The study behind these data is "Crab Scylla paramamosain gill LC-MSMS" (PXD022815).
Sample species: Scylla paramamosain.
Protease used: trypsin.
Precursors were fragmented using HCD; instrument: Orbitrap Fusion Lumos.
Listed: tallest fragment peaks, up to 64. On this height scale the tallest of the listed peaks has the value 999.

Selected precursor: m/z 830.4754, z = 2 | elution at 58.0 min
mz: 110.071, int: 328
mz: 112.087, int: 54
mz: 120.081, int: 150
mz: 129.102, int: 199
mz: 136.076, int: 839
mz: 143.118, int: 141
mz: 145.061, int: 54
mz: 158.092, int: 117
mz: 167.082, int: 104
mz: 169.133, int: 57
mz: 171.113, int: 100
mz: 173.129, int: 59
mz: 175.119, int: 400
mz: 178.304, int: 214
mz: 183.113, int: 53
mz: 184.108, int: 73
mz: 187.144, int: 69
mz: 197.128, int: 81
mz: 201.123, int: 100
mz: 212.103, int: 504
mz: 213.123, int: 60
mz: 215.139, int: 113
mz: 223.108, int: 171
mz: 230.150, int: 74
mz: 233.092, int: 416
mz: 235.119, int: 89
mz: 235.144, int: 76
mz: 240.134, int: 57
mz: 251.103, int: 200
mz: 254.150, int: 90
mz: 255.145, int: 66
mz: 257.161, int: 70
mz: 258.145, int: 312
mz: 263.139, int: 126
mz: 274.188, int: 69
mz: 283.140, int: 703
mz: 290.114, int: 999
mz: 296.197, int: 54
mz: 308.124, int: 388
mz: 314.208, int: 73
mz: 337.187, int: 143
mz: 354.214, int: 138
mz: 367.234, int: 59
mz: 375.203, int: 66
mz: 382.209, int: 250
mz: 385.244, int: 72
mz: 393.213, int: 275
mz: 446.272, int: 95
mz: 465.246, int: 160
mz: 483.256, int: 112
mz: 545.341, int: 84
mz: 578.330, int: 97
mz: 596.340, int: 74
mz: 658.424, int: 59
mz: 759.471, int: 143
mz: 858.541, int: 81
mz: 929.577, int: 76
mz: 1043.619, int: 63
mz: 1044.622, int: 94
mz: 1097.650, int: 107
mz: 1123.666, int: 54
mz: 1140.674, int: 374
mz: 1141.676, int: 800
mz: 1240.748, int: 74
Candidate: YSGLVPNAVTLVATVR (prob. 0.99)
Calculated monoisotopic mass: 1658.9356 Da
Precursor mass error: +0.4 ppm
Matched intensity: 69%
Bonds covered: 12 of 15
Source protein: C-1-tetrahydrofolate synthase, cytoplasmic (O3P69_012202, A0AAW0TC43)
Protein positions: 765-780
Protein's organism: Scylla paramamosain
Peaks accounted for: 290.114 b3-H2O; 136.076 Imm-Y; 283.140 int. PNA; 212.103 int. PN; 233.092 b2-H2O; 175.119 y1; 308.124 b3; 1140.674 y11; 258.145 int. SGL; 382.209 int. VPNA; 251.103 b2; 223.108 a2; 759.471 y7; 143.118 int. GL-CO; 158.092 y1-NH3; 215.139 int. TL; 483.256 int. PNAVT; 201.123 int. VT; 171.113 int. GL; 446.272 y4; 545.341 y5; 197.128 int. VP; 858.541 y8; 929.577 y9; 596.340 int. PNAVTL; 314.208 int. VTL; 184.108 int. PN-CO; 385.244 int. AVTL; 257.161 y2-NH3; 187.144 int. TL-CO; 274.188 y2; 1043.619 y10; 658.424 y6; 173.129 int. VT-CO; 367.234 int. GLVP; 240.134 int. SGL-H2O; 169.133 int. VP-CO; 296.197 int. VTL-H2O; 112.087 Imm-R-NH3; 145.061 int. SG; 183.113 int. VT-H2O